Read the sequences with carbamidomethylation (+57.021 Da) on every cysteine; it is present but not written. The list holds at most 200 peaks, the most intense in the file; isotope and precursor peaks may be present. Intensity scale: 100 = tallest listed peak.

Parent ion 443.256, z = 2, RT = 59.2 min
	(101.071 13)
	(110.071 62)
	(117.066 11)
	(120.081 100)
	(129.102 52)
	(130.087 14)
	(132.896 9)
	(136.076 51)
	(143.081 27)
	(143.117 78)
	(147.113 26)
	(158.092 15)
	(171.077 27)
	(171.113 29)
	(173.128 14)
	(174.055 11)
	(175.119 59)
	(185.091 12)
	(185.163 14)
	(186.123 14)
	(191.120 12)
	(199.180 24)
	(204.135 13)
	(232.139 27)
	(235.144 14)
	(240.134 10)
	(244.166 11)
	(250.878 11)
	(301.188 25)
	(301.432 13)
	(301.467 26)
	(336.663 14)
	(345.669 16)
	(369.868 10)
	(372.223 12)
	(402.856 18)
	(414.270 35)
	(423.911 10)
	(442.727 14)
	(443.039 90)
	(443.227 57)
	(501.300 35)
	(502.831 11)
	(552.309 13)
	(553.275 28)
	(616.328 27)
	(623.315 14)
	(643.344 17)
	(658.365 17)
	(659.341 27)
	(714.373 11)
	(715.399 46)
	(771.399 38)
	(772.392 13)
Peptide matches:
1. AVVDSPLGK - 0.99
Modified residues: none; Calculated mass: 884.4967 Da; Backbone bonds with an ion: 6 of 8; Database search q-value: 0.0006; Measured neutral mass: 884.497 Da
Marked peaks: a2 at 143.117, y1-18 at 129.102, y7 at 715.399, y5 at 501.300, y4 at 414.270, b2 at 171.113, y6 at 616.328, y1 at 147.113, y1-17 at 130.087, y2-18 at 186.123, y2 at 204.135

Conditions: Species of origin: Sus scrofa domesticus. Proteins were subjected to digestion with trypsin. Acquisition details: instrument Q Exactive HF, fragmentation HCD.